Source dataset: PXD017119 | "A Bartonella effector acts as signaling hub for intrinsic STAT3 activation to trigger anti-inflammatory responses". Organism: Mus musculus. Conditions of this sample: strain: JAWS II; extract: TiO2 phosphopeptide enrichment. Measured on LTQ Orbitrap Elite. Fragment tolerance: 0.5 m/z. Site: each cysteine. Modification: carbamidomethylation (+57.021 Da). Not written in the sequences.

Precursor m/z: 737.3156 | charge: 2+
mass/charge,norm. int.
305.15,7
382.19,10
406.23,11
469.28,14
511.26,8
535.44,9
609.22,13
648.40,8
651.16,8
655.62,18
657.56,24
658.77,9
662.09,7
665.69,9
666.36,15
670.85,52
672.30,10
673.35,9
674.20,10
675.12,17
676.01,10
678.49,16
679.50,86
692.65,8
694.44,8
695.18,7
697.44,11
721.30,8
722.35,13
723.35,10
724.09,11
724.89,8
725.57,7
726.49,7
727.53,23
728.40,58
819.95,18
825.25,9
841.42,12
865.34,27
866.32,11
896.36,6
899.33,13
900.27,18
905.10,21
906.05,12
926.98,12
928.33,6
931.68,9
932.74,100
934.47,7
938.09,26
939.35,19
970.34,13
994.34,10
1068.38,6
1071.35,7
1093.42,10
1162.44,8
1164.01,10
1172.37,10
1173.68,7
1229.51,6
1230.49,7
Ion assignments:
y3 +TGK	305.15
y4 +T	406.23
y7 +GEE	721.30
y9 +GS	865.34
y10 +E	994.34
y11 +V	1093.42
b5	609.22
b6 +G	666.36
b9 +SGE	939.35
b10 +E	1068.38
y12-H3PO4	1162.44
b4-H3PO4	382.19
b5-H3PO4	511.26
b9-H3PO4	841.42
b10-H3PO4	970.34
b11-H3PO4	1071.35
b13-H3PO4	1229.51
precursor-H2O++	728.40
y9 13C	866.32
Best match: GRS(ph)VEGSGEETTGK (99%)
Modified residues: phosphorylation on S3
Theoretical neutral mass: 1472.6144 Da
Mass error: +1.5 ppm
Bonds covered: 8 of 13
Protein's organism: Mus musculus
Precursor neutral mass: 1472.617 Da
Residues whose order the peaks leave open: G1-S3, G8-E9, T12-K14